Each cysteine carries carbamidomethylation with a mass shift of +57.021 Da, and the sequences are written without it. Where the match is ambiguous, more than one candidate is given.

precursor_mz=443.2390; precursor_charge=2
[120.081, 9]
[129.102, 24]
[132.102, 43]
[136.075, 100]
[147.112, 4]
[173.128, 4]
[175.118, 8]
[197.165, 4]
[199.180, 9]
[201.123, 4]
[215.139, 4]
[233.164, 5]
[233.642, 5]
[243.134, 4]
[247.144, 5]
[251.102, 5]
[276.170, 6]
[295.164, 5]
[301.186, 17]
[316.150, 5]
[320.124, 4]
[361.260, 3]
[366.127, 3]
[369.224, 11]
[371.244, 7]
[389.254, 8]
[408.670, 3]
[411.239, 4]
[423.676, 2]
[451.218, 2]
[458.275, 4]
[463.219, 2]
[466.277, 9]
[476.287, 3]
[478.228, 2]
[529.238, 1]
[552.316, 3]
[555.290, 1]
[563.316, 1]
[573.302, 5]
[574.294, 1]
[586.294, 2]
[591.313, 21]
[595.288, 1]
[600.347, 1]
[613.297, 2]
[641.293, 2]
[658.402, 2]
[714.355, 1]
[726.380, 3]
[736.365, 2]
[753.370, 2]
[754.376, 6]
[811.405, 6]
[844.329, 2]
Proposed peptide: KFISDYL 98%
Modified residues: none; Elemental formula: C43H64N8O12; Calculated mass: 884.4644 Da; Mass error: -1.0 ppm; Matched intensity: 60%; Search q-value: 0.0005; Neutral mass: 884.463 Da
Peak assignments: 120.081 -> immonium F, 132.102 -> y1, 136.075 -> immonium Y, 173.128 -> internal IS-28, 201.123 -> internal IS, 276.170 -> b2, 295.164 -> y2, 316.150 -> internal ISD, 361.260 -> a3, 366.127 -> internal SDY, 371.244 -> b3-18, 389.254 -> b3, 458.275 -> b4-18, 463.219 -> internal FISD, 476.287 -> b4, 563.316 -> a5, 573.302 -> b5-18, 591.313 -> b5, 726.380 -> a6, 736.365 -> b6-18, 754.376 -> b6

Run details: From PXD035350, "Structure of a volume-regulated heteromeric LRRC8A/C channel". Species in the dataset: Homo sapiens and Mus musculus. The digesting enzyme was trypsin. Data were collected on Orbitrap Exploris 480.